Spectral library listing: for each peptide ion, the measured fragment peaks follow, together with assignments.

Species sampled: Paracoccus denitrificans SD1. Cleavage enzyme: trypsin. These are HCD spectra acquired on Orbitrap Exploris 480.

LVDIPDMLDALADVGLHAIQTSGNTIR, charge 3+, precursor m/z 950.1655
> 201.123 14 (internal DI-CO)
> 213.087 7 (internal PD)
> 213.159 22 (b2+)
> 215.102 1 (internal VD)
> 229.118 2 (internal DI)
> 288.203 1 (y2+)
> 300.155 2 (internal LDA)
> 328.186 100 (b3+)
> 342.202 2
> 344.127 8 (internal PDM)
> 413.275 19 (a4+)
> 425.239 2 (internal VDIP)
> 429.216 2
> 441.270 6 (b4+)
> 457.211 5 (internal IPDM)
> 526.231 2
> 554.225 2
> 560.315 2 (y5+)
> 572.237 9 (internal PDMLD)
> 599.319 3 (y11++)
> 615.278 1
> 625.259 2
> 643.274 6 (internal PDMLDA)
> 647.346 4 (y6+)
> 671.304 1
> 684.375 2 (y13++)
> 685.312 1
> 710.354 1
> 728.364 3
> 733.906 6 (y14++)
> 738.347 1
> 748.394 6 (y7+)
> 756.358 5
> 784.392 1 (b7+)
> 791.420 3 (y15++)
> 803.414 5
> 826.938 6 (y16++)
> 827.429 6
> 828.402 1
> 841.106 1 (y24+++)
> 841.439 2 (y24+++ isotope)
> 871.383 1
> 876.453 11 (y8+)
> 883.481 4 (y17++)
> 883.982 5 (y17++ isotope)
> 919.000 9 (y18++)
> 942.422 8
> 976.512 10 (y19++)
> 989.537 9 (y9+)
> 1033.055 8 (y20++)
> 1041.492 3
> 1060.573 13 (y10+)
> 1098.572 8 (y21++)
> 1156.088 6 (y22++)
> 1183.604 1
> 1195.615 4 (y23-H2O++)
> 1196.110 7 (y23-NH3++)
> 1197.630 15 (y11+)
> 1204.619 65 (y23++)
> 1206.596 7
> 1211.591 2
> 1261.170 2
> 1310.704 4
> 1318.679 7 (y25++)
> 1348.659 4
> 1367.739 18 (y13+)
> 1419.695 3
> 1466.807 10 (y14+)
> 1532.776 3
> 1581.833 9 (y15+)
> 1652.874 11 (y16+)
> 1660.833 2
> 1765.951 4 (y17+)
> 1836.992 3 (y18+)
> 1952.030 2 (y19+)
Confidence in the match: 99%